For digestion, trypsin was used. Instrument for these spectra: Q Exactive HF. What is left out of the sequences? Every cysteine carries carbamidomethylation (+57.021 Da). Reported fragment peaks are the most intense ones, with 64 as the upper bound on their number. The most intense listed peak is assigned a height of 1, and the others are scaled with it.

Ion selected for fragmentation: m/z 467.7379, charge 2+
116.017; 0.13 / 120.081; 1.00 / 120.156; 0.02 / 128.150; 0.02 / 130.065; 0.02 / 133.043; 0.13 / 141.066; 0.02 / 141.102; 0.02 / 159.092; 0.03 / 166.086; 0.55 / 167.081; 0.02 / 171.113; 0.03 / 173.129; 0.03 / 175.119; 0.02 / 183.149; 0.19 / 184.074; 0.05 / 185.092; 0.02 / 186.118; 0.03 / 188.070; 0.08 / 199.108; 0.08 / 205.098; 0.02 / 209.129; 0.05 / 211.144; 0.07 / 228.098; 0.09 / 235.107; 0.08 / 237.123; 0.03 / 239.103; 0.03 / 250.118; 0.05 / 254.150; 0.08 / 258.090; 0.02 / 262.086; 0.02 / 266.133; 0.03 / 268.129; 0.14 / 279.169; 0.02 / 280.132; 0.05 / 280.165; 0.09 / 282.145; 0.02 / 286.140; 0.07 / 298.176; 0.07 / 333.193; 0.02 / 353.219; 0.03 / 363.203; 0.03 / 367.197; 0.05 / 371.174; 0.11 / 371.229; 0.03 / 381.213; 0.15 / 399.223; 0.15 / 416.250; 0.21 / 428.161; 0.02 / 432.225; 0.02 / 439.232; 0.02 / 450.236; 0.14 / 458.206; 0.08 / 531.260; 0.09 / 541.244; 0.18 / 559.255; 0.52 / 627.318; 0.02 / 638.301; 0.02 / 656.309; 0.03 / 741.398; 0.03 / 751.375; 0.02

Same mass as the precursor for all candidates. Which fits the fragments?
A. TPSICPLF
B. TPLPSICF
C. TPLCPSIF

Result: A, TPSICPLF. Matched b and y fragment ions: 7 for A, 2 for B and 4 for C.

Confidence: high, 99%
Peak assignments: [(120.081, "immonium F"), (166.086, "y1"), (559.255, "b5"), (183.149, "internal-PL-CO"), (541.244, "b5-H2O"), (399.223, "b4"), (381.213, "b4-H2O"), (268.129, "b3-H2O"), (133.043, "immonium C(cam)"), (371.174, "internal-ICP"), (280.165, "internal-PSI-H2O"), (531.260, "a5"), (458.206, "internal-PSIC"), (199.108, "b2"), (286.140, "b3"), (298.176, "internal-PSI"), (211.144, "internal-PL"), (656.309, "b6"), (371.229, "a4"), (171.113, "a2"), (638.301, "b6-H2O"), (185.092, "internal-PS"), (751.375, "b7-H2O"), (167.081, "internal-PS-H2O"), (258.090, "internal-CP"), (279.169, "y2")]